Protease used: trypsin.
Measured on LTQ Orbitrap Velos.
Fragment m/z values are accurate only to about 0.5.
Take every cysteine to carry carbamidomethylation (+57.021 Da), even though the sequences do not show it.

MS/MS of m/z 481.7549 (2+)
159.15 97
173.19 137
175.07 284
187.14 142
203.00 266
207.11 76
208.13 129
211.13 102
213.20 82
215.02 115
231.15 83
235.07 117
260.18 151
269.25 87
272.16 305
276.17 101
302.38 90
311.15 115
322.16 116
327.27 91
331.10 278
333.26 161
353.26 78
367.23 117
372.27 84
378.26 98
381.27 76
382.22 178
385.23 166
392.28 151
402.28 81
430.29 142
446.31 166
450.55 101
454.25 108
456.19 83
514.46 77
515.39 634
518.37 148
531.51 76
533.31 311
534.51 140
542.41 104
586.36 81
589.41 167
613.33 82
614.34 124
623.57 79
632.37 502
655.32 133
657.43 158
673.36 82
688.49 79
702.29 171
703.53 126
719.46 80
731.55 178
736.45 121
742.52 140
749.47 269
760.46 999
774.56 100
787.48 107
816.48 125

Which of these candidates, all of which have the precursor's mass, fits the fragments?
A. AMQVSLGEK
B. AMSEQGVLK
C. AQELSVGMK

It is A, AMQVSLGEK.

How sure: very high
Labelled peaks: a2 175.07; b2 203.00; y2 276.17; b3 331.10; y3 333.26; b4 430.29; y4 446.31; y5 533.31; y5 isotope 534.51; b6-NH3 613.33; y6-H2O 614.34; y6 632.37; y7 760.46; b8 816.48